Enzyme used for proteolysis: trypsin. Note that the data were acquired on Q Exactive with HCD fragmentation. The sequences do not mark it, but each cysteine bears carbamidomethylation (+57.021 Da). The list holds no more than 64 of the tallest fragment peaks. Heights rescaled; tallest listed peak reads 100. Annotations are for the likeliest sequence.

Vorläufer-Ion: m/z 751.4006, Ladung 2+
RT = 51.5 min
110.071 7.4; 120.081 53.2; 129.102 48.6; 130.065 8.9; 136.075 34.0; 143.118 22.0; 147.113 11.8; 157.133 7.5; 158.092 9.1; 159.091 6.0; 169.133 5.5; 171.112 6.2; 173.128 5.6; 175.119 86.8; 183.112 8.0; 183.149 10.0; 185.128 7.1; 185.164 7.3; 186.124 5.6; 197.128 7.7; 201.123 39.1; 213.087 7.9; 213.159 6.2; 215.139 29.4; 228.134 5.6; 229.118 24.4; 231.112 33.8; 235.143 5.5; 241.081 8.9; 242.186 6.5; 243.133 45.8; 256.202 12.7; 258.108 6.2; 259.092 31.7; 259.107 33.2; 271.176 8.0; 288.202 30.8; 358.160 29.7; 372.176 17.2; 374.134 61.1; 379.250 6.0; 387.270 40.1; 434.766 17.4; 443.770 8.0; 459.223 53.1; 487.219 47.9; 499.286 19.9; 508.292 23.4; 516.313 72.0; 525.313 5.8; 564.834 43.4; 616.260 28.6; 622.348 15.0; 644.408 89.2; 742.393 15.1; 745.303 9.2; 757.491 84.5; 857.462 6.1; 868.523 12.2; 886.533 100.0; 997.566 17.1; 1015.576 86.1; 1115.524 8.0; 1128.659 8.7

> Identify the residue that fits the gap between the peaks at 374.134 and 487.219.
The match is leucine or isoleucine (L/I): gap 113.085, residue mass 113.084.

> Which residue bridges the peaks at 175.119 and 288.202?
It works out to 113.083, which fits leucine or isoleucine (L/I) (residue mass 113.084).

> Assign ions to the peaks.
175.12 → y1
288.20 → y2
387.27 → y3
516.31 → y4
644.41 → y5
757.49 → y6
379.25 → y6^2
886.53 → y7
443.77 → y7^2
1015.58 → y8
508.29 → y8^2
1128.66 → y9
564.83 → y9^2
622.35 → y10^2
259.11 → b2
374.13 → b3
487.22 → b4
616.26 → b5
745.30 → b6
1115.52 → b9
158.09 → y1-NH3
271.18 → y2-NH3
499.29 → y4-NH3
868.52 → y7-H2O
434.77 → y7-H2O^2
997.57 → y8-H2O
231.11 → a2
459.22 → a4
742.39 → parent-H2O^2
185.16 → internal VL-CO
201.12 → internal DL-CO
213.16 → internal VL
215.14 → internal LE-CO
229.12 → internal DL
241.08 → internal EE-H2O
242.19 → internal LK
243.13 → internal LE
259.09 → internal EE
358.16 → internal DLE
372.18 → internal LEE
120.08 → imm(F)

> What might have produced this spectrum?
[-17.0265]-QFDLEELKEVLR (confident, 99%)

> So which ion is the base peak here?
mz=886.533; ion=y7; description=the last 7 residues (ELKEVLR), charge 1+

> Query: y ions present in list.
y1, y2, y3, y4, y5, y6, y7, y8, y9 and y10.